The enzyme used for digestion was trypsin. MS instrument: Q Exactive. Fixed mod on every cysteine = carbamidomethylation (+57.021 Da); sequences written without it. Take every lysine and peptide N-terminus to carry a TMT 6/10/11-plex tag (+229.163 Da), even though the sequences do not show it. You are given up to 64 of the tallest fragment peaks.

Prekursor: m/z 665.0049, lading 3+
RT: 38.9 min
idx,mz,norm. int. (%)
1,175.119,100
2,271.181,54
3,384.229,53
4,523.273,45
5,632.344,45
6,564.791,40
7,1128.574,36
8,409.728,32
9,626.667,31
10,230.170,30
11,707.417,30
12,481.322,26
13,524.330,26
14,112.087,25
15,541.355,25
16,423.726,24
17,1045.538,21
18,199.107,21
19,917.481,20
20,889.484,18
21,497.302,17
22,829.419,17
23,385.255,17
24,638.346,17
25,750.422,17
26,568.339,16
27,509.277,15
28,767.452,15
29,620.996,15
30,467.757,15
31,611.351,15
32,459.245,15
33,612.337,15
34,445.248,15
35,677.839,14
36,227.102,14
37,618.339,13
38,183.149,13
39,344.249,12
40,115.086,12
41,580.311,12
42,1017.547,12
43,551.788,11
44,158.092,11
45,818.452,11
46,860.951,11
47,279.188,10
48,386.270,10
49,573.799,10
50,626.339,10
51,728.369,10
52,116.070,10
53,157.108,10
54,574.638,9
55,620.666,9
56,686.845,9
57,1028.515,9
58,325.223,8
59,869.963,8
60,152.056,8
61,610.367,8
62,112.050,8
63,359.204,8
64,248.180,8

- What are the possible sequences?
  #1 RQACTAQT(ph)PEPLRR: confident

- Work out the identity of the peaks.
  y_1 at 175.119; y_4 at 541.355; y_4++ at 271.181; y_6 at 767.452; y_6++ at 384.229; b_1 at 386.270; b_5++ at 423.726; b_6 at 917.481; b_6++ at 459.245; b_7 at 1045.538; b_7++ at 523.273; y_1-H2O at 157.108; y_1-NH3 at 158.092; y_4-NH3 at 524.330; y_6-NH3 at 750.422; b_2-NH3 at 497.302; b_3-NH3 at 568.339; b_4-NH3 at 728.369; b_5-NH3 at 829.419; b_7-NH3 at 1028.515; b_8-H3PO4 at 1128.574; b_8-H3PO4++ at 564.791; b_10-H3PO4++ at 677.839; b_13-H3PO4++ at 860.951; a_6 at 889.484; a_7 at 1017.547; p-H3PO4+++ at 632.344; internal PE-CO at 199.107; internal PE at 227.102; imm(R-NH3) at 112.087; tag ion at 230.170